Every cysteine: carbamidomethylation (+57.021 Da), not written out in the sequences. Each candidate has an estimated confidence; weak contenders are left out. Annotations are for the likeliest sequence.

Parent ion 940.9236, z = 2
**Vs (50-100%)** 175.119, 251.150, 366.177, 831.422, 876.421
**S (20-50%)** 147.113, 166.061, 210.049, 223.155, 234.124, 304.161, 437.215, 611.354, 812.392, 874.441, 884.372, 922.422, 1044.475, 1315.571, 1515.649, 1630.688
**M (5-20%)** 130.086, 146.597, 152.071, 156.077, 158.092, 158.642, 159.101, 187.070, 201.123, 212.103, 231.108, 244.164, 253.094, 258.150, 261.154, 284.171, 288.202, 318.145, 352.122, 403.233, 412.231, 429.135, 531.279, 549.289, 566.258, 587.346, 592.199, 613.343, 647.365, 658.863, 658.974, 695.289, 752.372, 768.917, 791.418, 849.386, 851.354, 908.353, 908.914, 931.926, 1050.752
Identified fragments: 147.113 y1; 284.171 y2; 412.231 y4; 549.289 y5; 1044.475 y9; 1315.571 y12; 1515.649 y14; 1630.688 y15; 884.372 y16 2+; 251.150 b2; 366.177 b3; 437.215 b4; 566.258 b5; 695.289 b6; 130.086 y1-NH3; 223.155 a2; 931.926 precursor-H2O 2+
Rank 1: LHDAEEAASNYMHGAHK
Confidence: 0.99
Not ruled out: -
Modifications: none
Elemental formula: C79H117N25O27S
Calculated mass: 1879.8271 Da
Error: +2.9 ppm
Share of listed intensity explained: 34%
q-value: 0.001
Protein match: Plant Late Embryo Abundant (LEA) related (lea-1, H2FLL1)
Location: 1239-1255
Organism: Caenorhabditis elegans

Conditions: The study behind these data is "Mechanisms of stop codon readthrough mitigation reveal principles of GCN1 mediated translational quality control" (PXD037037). Organisms in this study: Caenorhabditis elegans and Homo sapiens. Enzyme: trypsin. Fragment spectra were generated by HCD and measured on Q Exactive HF.